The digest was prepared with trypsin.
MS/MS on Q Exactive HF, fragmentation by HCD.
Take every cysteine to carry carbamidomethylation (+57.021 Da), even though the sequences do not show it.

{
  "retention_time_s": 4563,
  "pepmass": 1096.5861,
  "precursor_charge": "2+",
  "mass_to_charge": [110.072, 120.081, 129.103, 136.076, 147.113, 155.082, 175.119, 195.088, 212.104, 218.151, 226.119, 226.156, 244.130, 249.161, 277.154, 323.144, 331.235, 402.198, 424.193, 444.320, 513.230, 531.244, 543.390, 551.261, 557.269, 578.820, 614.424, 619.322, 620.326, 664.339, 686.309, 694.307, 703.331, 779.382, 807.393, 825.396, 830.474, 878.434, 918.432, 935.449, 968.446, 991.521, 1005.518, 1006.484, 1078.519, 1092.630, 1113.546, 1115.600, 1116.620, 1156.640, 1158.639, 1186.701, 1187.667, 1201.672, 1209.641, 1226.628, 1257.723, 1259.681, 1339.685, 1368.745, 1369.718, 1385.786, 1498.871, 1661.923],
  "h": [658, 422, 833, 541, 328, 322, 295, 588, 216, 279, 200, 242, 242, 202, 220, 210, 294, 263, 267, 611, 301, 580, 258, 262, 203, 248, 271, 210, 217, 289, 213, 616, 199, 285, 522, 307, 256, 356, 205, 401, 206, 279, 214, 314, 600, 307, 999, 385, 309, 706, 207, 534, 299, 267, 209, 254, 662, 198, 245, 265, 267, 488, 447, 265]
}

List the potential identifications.
  SADKEYLQAASDWLAVLLAK (confidence 99%)

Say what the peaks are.
129.103 is y1-H2O, 1257.723 is y12, 694.307 is b6, 444.320 is y4, 531.244 is b5, 136.076 is immonium Y, 1186.701 is y11, 807.393 is b7, 1385.786 is y13, 1498.871 is y14, 935.449 is b8, 147.113 is y1, 1006.484 is b9, 825.396 is b15++, 513.230 is b5-H2O, 331.235 is y3, 218.151 is y2, 614.424 is y6, 1368.745 is y13-NH3, 1661.923 is y15, 402.198 is b4, 543.390 is y5, 918.432 is b8-NH3

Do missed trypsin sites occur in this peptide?
Missed cleavages: 1; C-terminal to K4.

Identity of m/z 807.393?
The signal at m/z 807.393 corresponds to b7, namely the first 7 residues (SADKEYL), charge 1+.

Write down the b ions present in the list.
b4, b5, b6, b7, b8, b9 and b15.